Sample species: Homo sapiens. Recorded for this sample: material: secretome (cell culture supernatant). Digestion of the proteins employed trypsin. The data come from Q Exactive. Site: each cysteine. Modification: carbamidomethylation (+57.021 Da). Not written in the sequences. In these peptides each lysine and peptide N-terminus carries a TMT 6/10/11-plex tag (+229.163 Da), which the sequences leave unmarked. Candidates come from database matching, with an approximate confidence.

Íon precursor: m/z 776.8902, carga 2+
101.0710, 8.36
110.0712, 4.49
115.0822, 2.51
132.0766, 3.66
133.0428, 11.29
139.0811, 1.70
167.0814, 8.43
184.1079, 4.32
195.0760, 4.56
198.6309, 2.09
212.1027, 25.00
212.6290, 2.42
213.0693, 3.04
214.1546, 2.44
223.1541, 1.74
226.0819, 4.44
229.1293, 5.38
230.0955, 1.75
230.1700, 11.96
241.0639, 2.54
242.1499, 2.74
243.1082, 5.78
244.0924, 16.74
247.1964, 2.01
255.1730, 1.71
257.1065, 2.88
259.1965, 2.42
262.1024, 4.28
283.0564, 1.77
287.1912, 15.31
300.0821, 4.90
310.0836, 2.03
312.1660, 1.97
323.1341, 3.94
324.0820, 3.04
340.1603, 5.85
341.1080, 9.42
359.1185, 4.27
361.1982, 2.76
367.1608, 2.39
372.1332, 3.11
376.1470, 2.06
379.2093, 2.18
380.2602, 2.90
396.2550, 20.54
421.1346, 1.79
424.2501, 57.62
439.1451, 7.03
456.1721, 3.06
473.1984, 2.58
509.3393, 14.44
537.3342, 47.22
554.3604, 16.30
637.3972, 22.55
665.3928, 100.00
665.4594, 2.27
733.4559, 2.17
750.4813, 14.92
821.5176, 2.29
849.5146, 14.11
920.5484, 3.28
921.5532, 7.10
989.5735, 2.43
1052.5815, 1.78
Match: GHLQIAACPNQD
Certainty: confident
Chemical formula: C62[13C]4H106N19[15N]O21S
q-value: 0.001
Taxon: Homo sapiens
Precursor neutral mass: 1551.766 Da
Order taken from the database: I5-A6, Q11-D12
Assigned peaks: imm. Q (101.07); imm. H (110.07); imm. C(cam) (133.04); internal PN-CO (184.11); internal PN (212.10); internal LQ-CO (214.15); tag ion (230.17); internal LQ (242.15); internal NQ (243.11); y2-H2O (244.09); a1 (259.20); y2 (262.10); b1 (287.19); internal PNQ (340.16); y3-NH3 (359.12); internal CPN (372.13); y3 (376.15); internal HLQ (379.21); a2 (396.26); b2 (424.25); y4-NH3 (456.17); y4 (473.20); a3 (509.34); b3 (537.33); a4 (637.40); b4 (665.39); a6 (821.52); b6 (849.51); b7 (920.55)